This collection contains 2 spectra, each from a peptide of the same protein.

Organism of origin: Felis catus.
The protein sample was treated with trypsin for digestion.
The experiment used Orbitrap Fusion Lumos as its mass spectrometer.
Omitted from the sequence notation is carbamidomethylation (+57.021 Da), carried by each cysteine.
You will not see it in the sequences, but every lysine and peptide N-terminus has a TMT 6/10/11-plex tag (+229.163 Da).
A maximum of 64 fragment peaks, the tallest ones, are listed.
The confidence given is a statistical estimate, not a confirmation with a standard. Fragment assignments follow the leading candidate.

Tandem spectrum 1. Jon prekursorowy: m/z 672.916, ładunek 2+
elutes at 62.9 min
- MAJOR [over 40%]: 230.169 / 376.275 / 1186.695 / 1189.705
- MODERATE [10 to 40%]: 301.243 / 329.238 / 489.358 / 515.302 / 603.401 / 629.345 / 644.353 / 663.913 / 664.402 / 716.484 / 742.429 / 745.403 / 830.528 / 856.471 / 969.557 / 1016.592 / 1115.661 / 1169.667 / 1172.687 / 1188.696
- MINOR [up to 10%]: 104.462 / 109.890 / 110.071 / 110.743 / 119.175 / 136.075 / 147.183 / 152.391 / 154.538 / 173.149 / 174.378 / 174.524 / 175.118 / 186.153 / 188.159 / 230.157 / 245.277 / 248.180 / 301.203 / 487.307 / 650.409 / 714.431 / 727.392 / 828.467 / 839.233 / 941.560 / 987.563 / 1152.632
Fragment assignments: 230.169 tag ion, 301.243 a1, 329.238 b1, 376.275 y1, 487.307 a3, 489.358 y2, 515.302 b3, 603.401 y3, 629.345 b4, 663.913 precursor-H2O²⁺, 664.402 precursor-NH3²⁺, 714.431 a5, 716.484 y4, 742.429 b5, 830.528 y5, 856.471 b6, 941.560 y6-H2O, 969.557 b7, 1016.592 y7
Best candidate: VGENLNIK - 99%

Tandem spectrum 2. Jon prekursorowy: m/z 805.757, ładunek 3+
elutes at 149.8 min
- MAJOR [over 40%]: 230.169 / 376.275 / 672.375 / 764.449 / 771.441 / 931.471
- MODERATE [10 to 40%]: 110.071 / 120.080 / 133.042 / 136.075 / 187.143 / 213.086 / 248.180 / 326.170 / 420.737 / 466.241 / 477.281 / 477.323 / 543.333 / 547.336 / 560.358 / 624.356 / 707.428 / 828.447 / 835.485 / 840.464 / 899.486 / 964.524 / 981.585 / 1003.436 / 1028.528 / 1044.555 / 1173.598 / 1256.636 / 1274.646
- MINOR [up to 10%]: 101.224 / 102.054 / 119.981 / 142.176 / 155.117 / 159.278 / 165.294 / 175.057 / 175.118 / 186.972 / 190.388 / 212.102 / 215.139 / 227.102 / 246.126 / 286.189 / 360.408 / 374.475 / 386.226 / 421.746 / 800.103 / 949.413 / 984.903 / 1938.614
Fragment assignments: 102.054 E immonium, 120.080 F immonium, 133.042 C(cam) immonium, 187.143 int. TI-CO, 215.139 int. TI, 230.169 tag ion, 376.275 y1, 477.323 y2, 543.333 b3, 560.358 y3-CH4SO, 624.356 y3, 672.375 b4, 707.428 y4-CH4SO, 764.449 y5-CH4SO, 771.441 b5, 828.447 y5, 835.485 y6-CH4SO, 899.486 y6, 931.471 b6, 964.524 y7-CH4SO, 1028.528 y7, 1044.555 b7, 1173.598 b8, 1256.636 b9-H2O, 1274.646 b9
Best candidate: ALEEVCIETIEAGFM[+15.9949]TK - 99%

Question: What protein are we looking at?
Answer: Isocitrate dehydrogenase [NADP] (IDH1, A0ABI7YFB6).

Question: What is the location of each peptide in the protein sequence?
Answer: ALEEVCIETIEAGFMTK (369-385), VGENLNIK (412-419).

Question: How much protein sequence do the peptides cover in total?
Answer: The sequence coverage is 25 of 425 residues, equal to 6%.